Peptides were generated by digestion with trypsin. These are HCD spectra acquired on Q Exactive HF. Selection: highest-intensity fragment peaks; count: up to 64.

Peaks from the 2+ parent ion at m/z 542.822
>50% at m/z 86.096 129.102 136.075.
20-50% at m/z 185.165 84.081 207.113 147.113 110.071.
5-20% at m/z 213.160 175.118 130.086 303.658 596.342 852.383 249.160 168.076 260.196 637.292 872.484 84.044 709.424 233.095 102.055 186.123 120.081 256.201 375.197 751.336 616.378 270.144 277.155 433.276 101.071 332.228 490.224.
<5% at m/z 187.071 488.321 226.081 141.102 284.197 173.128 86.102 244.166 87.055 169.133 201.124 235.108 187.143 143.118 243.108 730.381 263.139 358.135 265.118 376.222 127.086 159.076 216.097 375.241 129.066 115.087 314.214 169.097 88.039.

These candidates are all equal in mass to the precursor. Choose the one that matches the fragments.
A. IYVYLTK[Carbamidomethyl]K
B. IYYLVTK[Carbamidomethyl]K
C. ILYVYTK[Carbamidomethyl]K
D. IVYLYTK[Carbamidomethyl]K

IVYLYTK[Carbamidomethyl]K, labeled D.

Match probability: 90%
Peak identities: {"147.113": "y_1", "332.228": "y_2", "433.276": "y_3", "596.342": "y_4", "709.424": "y_5", "872.484": "y_6", "213.160": "b_2", "376.222": "b_3", "129.102": "y_1-H2O", "130.086": "y_1-NH3", "185.165": "a_2", "249.160": "internal-YL-CO", "263.139": "internal-VY", "265.118": "internal-YT", "277.155": "internal-YL", "84.081": "K-NH3 immonium", "86.096": "L/I immonium", "136.075": "Y immonium"}